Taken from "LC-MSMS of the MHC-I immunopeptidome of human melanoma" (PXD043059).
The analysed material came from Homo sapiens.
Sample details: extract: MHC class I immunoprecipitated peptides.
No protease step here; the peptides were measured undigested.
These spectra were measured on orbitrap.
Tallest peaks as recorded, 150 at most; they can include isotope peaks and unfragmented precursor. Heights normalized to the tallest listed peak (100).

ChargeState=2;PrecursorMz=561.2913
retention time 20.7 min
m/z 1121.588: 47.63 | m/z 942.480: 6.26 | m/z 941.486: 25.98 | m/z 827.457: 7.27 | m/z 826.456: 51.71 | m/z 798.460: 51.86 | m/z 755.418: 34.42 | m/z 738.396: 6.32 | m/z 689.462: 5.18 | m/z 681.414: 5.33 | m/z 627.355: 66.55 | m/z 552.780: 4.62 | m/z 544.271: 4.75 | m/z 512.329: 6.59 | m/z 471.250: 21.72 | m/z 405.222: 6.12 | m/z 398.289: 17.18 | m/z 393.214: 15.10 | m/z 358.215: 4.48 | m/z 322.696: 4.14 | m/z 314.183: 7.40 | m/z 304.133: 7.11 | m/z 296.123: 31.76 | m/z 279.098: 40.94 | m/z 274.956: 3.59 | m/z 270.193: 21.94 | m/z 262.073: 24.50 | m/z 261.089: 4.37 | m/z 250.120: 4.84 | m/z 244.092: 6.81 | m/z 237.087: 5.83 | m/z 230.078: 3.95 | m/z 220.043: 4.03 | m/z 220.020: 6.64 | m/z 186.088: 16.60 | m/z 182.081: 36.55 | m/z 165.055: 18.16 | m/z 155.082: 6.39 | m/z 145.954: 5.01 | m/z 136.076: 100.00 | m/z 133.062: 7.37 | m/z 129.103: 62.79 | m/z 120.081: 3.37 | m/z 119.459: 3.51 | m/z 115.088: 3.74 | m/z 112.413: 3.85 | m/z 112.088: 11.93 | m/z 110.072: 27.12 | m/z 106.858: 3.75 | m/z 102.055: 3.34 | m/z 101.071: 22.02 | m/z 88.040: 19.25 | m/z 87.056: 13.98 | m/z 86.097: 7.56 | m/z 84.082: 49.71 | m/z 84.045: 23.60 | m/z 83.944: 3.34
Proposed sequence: RLKNDQANY (secure, 99%)
Modified residues: none; Mass error: +4.9 ppm; Intensity explained: 65%; Bond coverage: 7 of 8; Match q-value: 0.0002; Protein: Adenosine deaminase (ADA, P00813); Position in protein: 282-290; Precursor neutral mass: 1120.568 Da; Order taken from the database: R1-L2
Matched peaks:
m/z 182.081: y1
m/z 296.123: y2
m/z 270.193: b2
m/z 398.289: b3
m/z 512.329: b4
m/z 627.355: b5
m/z 314.183: b5++
m/z 755.418: b6
m/z 826.456: b7
m/z 279.098: y2-NH3
m/z 738.396: b6-NH3
m/z 405.222: b7-NH3++
m/z 798.460: a7
m/z 552.780: precursor-NH3++
m/z 186.088: internal AN
m/z 230.078: internal ND
m/z 244.092: internal DQ
m/z 84.045: imm. Q-NH3
m/z 84.082: imm. K-NH3
m/z 86.097: imm. L/I
m/z 87.056: imm. N
m/z 88.040: imm. D
m/z 101.071: imm. Q
m/z 112.088: imm. R-NH3
m/z 136.076: imm. Y
m/z 827.457: b7 isotope